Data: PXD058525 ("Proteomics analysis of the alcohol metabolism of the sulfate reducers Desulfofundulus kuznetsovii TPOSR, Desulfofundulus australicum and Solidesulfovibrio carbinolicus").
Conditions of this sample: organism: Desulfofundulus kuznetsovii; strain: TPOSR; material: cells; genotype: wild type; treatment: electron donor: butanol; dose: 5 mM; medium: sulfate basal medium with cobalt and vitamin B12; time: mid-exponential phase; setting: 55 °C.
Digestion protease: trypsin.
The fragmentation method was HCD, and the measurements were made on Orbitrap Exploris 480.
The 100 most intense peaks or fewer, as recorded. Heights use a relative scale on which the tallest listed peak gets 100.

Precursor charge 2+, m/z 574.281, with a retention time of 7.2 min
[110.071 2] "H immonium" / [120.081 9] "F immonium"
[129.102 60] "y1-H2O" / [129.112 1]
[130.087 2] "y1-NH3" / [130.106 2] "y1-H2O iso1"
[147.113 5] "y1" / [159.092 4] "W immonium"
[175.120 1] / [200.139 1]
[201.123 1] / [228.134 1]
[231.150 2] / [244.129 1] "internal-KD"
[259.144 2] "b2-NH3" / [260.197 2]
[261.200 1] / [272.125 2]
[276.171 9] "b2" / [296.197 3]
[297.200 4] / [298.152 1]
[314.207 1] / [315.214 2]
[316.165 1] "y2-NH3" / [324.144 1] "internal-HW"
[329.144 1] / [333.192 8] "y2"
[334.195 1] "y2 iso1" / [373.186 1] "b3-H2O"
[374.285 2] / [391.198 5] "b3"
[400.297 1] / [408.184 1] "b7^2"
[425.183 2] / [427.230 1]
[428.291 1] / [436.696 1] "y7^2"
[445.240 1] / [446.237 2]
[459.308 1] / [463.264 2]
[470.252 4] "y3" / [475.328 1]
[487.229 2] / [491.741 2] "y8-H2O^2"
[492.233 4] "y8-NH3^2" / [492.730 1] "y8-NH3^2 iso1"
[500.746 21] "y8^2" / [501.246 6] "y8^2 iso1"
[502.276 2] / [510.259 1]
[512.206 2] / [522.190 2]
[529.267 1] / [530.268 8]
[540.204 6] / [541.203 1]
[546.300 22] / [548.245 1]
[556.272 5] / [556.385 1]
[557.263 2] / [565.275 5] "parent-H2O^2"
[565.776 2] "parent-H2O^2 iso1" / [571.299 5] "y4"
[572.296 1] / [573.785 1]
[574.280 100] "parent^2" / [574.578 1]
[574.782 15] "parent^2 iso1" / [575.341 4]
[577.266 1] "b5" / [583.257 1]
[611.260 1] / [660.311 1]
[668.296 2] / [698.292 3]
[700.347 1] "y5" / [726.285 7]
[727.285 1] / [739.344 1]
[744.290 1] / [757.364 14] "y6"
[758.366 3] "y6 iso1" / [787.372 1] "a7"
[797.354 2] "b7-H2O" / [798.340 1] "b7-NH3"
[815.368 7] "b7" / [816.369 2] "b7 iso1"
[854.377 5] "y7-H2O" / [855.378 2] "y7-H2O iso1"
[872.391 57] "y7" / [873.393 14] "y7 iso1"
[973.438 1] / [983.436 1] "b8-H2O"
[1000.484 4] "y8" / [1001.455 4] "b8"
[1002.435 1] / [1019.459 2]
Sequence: FKDGETHWK - firm
PTMs: none
Molecular formula: C53H74N14O15
Calculated mass: 1146.5458 Da
Source protein: Dissimilatory sulfite reductase alpha subunit (SAMN02745219_00872, A0A1M6D9M2)
Observed mass: 1146.547 Da